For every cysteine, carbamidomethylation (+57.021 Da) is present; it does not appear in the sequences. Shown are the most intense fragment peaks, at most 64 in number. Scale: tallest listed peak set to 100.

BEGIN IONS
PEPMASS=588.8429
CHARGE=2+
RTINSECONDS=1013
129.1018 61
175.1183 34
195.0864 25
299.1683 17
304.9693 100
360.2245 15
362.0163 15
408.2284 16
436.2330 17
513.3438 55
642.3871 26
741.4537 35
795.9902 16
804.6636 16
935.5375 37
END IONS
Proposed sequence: LQGHVEPLRK
Est. probability: 99%
Mods: none
Calculated monoisotopic mass: 1175.6775 Da
Precursor mass error: -5.3 ppm
Intensity explained: 54%
Backbone bonds with an ion: 5 of 9
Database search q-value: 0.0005
Protein match: E3 ubiquitin-protein ligase TRIM41 (Trim41, Q5NCC3)
Taxon: Mus musculus
Observed mass: 1175.671 Da
Peak identities: y1-H2O 129.1018, y4 513.3438, y8 935.5375, y6 741.4537, y5 642.3871, b3 299.1683, b4 436.2330, a4 408.2284

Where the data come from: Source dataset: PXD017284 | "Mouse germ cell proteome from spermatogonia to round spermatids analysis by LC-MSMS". Sample origin: Mus musculus. Sample conditions: material: male germ cells; fraction: fraction 3. The peptides come from proteins digested with trypsin. Precursors were fragmented using HCD; instrument: Q Exactive HF.